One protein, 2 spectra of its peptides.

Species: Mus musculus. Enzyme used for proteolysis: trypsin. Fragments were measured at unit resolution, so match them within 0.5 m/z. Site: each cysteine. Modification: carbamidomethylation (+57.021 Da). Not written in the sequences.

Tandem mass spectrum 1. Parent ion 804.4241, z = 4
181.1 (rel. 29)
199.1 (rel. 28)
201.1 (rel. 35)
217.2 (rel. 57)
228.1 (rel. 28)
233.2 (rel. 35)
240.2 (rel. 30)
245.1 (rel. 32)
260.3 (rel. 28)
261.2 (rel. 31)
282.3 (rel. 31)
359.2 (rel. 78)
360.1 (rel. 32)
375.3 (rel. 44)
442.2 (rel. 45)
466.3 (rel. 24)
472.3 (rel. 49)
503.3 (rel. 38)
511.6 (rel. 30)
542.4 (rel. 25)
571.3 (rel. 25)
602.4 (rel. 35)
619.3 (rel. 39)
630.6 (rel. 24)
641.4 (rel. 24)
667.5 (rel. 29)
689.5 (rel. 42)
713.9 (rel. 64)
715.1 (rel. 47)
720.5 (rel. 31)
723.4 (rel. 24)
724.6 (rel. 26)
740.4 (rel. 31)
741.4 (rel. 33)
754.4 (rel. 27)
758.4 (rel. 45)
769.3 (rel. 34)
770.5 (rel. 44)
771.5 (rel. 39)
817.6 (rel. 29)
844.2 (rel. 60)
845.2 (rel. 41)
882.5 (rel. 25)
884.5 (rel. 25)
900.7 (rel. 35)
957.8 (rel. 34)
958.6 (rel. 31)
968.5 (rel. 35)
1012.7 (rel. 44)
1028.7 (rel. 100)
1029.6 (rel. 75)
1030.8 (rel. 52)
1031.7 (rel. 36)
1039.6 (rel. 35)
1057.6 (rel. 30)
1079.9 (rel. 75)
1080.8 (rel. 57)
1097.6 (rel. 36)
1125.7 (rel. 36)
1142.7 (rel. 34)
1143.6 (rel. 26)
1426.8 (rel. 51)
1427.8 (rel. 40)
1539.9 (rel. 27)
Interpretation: QKVEGSEPTTPFNLFIGNLNPNKSVNELK - 99%
Peak identities: 240.2: b2-NH3; 260.3: y2; 466.3: y8++; 503.3: y4; 542.4: b5; 602.4: y5; 689.5: y6; 713.9: y13++; 720.5: y19+++; 740.4: b7-H2O; 741.4: b7-NH3; 758.4: b7; 770.5: y14++; 817.6: y7; 844.2: y15++; 900.7: y16++; 957.8: y17++; 1028.7: y9; 1029.6: y9 13C; 1039.6: b10-H2O; 1057.6: b10; 1079.9: y19++; 1142.7: y10; 1143.6: y10 13C; 1426.8: y13; 1427.8: y13 13C; 1539.9: y14

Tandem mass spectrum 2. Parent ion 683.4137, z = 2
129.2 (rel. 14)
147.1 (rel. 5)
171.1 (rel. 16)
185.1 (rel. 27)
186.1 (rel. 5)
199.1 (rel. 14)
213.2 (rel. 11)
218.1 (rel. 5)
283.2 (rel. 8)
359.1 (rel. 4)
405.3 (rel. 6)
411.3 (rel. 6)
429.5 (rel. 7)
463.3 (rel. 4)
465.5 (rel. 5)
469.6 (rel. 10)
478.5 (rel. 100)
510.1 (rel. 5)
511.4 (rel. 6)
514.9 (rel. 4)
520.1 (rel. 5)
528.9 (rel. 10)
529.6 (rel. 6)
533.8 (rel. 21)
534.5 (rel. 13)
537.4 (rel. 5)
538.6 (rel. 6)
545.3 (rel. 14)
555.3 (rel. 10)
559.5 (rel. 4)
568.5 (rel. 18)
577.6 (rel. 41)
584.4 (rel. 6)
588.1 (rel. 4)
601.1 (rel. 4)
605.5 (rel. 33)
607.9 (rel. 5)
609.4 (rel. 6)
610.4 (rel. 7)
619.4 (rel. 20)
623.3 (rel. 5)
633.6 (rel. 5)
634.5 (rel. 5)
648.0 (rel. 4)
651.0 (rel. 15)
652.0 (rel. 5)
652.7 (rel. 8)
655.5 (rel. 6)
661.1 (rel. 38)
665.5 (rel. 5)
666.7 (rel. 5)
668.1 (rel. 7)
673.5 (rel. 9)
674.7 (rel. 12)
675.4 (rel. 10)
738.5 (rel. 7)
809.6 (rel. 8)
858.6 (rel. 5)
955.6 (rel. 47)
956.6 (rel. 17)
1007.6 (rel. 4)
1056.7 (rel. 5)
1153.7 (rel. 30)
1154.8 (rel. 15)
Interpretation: VIPTPGKKGAAQAK - 99%
Peak identities: 129.2: y1-H2O; 147.1: y1; 185.1: a2; 213.2: b2; 218.1: y2; 411.3: b4; 478.5: y10++; 528.9: y11++; 537.4: a6; 545.3: y6; 568.5: y12-H2O++; 577.6: y12++; 665.5: a7; 673.5: y7; 674.7: p-H2O++; 858.6: y9; 955.6: y10; 956.6: y10 13C; 1056.7: y11; 1153.7: y12; 1154.8: y12 13C

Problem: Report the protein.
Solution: Nucleolin (Ncl, P09405).

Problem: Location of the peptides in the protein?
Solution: VIPTPGKKGAAQAK (103-116), QKVEGSEPTTPFNLFIGNLNPNKSVNELK (298-326).

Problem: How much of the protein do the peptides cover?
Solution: Coverage: 43 of 707 residues, 6%.